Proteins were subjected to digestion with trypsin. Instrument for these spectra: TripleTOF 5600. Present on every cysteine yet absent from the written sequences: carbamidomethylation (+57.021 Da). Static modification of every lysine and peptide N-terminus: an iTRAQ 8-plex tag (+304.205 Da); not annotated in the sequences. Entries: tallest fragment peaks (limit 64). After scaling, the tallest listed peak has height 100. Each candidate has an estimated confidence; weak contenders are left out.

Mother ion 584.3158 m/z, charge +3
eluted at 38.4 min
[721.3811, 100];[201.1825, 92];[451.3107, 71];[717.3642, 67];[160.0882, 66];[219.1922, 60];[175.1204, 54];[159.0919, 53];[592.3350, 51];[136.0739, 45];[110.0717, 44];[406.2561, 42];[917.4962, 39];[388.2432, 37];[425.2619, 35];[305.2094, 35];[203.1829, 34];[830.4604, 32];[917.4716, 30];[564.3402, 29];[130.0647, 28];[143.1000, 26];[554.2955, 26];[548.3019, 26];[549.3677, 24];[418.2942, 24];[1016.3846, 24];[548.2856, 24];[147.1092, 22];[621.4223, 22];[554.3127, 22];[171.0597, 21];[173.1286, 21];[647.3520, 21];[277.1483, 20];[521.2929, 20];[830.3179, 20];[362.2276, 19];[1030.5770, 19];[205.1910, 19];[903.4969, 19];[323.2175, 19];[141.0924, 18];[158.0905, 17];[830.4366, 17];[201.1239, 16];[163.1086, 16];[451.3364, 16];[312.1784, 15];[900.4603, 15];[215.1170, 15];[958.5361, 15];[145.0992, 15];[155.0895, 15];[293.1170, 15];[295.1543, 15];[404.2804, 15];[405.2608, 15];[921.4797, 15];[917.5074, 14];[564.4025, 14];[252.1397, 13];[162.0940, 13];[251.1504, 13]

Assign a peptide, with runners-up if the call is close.
* TWELSLYELHR: confident, 99%

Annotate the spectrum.
175.1204 is y1 | 312.1784 is y2 | 425.2619 is y3 | 554.3127 is y4 | 717.3642 is y5 | 830.4604 is y6 | 917.4962 is y7 | 1030.5770 is y8 | 406.2561 is b1 | 592.3350 is b2 | 721.3811 is b3 | 158.0905 is y1-NH3 | 295.1543 is y2-NH3 | 900.4603 is y7-NH3 | 903.4969 is b5-H2O | 564.3402 is a2 | 110.0717 is imm. H | 136.0739 is imm. Y | 159.0919 is imm. W

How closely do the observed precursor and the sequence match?
Error in ppm: -5.8 (calculated m/z 584.3192).

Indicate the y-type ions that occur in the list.
y1, y2, y3, y4, y5, y6, y7 and y8.

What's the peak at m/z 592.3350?
At m/z 592.3350 the ion is b2, which denotes the first 2 residues (TW), charge 1+.

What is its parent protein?
E3 ubiquitin-protein ligase RING1 (Ring1, O35730), residues 13 to 23.